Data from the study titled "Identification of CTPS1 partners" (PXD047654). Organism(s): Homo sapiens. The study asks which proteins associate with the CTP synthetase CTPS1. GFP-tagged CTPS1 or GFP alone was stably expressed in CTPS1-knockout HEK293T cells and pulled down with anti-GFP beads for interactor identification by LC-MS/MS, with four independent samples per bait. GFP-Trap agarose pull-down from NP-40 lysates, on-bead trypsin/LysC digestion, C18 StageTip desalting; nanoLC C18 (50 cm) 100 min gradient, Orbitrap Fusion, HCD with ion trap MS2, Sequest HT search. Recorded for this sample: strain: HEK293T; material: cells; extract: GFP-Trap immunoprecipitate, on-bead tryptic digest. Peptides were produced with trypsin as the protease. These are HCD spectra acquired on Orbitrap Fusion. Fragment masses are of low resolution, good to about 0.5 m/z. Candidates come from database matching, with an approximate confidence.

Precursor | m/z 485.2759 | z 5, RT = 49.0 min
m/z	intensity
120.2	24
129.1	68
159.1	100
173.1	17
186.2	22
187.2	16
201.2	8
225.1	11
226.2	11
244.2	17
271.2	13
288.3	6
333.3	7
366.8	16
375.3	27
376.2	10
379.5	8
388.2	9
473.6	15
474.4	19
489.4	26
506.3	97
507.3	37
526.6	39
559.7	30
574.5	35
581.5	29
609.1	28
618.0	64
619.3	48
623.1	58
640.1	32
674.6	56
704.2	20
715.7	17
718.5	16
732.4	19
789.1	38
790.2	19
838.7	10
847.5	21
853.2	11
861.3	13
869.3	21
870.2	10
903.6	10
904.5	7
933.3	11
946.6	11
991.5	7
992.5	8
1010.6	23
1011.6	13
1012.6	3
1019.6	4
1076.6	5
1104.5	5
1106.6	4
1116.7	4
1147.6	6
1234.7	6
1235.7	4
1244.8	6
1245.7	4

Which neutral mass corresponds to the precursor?
It comes to 2421.343 Da, via (m/z − 1.00728) × 5.

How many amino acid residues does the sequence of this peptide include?
Peptide length = 23 residues.

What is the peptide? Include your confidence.
GAFGKPQGTVARVHIGQVIMSIR (prob. 0.99)

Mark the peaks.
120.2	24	immonium F
129.1	68	b2
159.1	100	?
173.1	17	?
186.2	22	?
187.2	16	?
201.2	8	?
225.1	11	?
226.2	11	?
244.2	17	?
271.2	13	y2-NH3
288.3	6	y2
333.3	7	b4
366.8	16	?
375.3	27	y3
376.2	10	y3 iso1
379.5	8	?
388.2	9	?
473.6	15	?
474.4	19	?
489.4	26	?
506.3	97	y4
507.3	37	y4 iso1
526.6	39	b16 3+
559.7	30	?
574.5	35	?
581.5	29	?
609.1	28	?
618.0	64	y11-H2O 2+
619.3	48	y5
623.1	58	?
640.1	32	b19 3+
674.6	56	?
704.2	20	b14 2+
715.7	17	?
718.5	16	y6
732.4	19	?
789.1	38	b16 2+
790.2	19	?
838.7	10	?
847.5	21	?
853.2	11	b17 2+
861.3	13	?
869.3	21	y16 2+
870.2	10	?
903.6	10	y8
904.5	7	y8 iso1
933.3	11	y17 2+
946.6	11	?
991.5	7	?
992.5	8	?
1010.6	23	?
1011.6	13	?
1012.6	3	?
1019.6	4	?
1076.6	5	?
1104.5	5	?
1106.6	4	?
1116.7	4	?
1147.6	6	y21 2+
1234.7	6	y11-H2O
1235.7	4	?
1244.8	6	?
1245.7	4	?

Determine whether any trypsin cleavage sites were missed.
n = 1; after R12.

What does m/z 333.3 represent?
m/z 333.3 is identified as b4, representing the first 4 residues (GAFG), charge 1+.

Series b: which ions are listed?
b2, b4, b14, b16, b17 and b19.

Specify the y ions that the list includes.
y2, y3, y4, y5, y6, y8, y16, y17 and y21.